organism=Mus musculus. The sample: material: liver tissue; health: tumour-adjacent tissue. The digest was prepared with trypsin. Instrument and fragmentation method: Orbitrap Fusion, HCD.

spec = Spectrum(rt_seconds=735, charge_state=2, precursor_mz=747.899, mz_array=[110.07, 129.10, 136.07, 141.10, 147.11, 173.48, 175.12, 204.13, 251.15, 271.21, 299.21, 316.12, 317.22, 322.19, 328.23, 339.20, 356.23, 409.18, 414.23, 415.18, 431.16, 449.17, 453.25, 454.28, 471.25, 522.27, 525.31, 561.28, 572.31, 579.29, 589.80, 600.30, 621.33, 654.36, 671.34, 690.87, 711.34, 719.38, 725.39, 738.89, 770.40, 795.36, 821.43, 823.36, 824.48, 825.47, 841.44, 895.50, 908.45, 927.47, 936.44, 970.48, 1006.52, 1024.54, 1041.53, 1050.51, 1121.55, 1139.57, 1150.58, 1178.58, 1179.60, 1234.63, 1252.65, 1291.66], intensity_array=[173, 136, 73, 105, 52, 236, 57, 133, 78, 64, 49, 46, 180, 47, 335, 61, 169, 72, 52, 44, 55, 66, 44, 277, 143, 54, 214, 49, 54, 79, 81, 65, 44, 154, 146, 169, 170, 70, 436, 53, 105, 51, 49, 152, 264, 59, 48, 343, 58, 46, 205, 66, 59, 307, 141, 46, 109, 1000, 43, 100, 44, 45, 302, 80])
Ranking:
* K[GG]LDEAVAEAHLGK, 99%
Modifications: a diglycine remnant of ubiquitin on K1
Formula: C64H107N19O22
Backbone bonds with an ion: 12 of 12
Interpreted peaks: y1 = 147.11, y2 = 204.13, y3 = 317.22, y4 = 454.28, y5 = 525.31, y6 = 654.36, y7 = 725.39, y9 = 895.50, y10 = 1024.54, y11 = 1139.57, y12 = 1252.65, b2 = 356.23, b3 = 471.25, b4 = 600.30, b5 = 671.34, b6 = 770.40, b7 = 841.44, b8 = 970.48, b9 = 1041.53, b10 = 1178.58, b10++ = 589.80, b11 = 1291.66, y1-H2O = 129.10, y3-H2O = 299.21, y10-H2O = 1006.52, y11-H2O = 1121.55, y11-H2O++ = 561.28, y12-H2O = 1234.63, b2-NH3 = 339.20, b3-H2O = 453.25, a2 = 328.23, a10 = 1150.58, prec-H2O++ = 738.89, internal HL = 251.15, internal DEA = 316.12, internal AHL = 322.19, internal AEAH = 409.18, internal DEAV = 415.18, imm. H = 110.07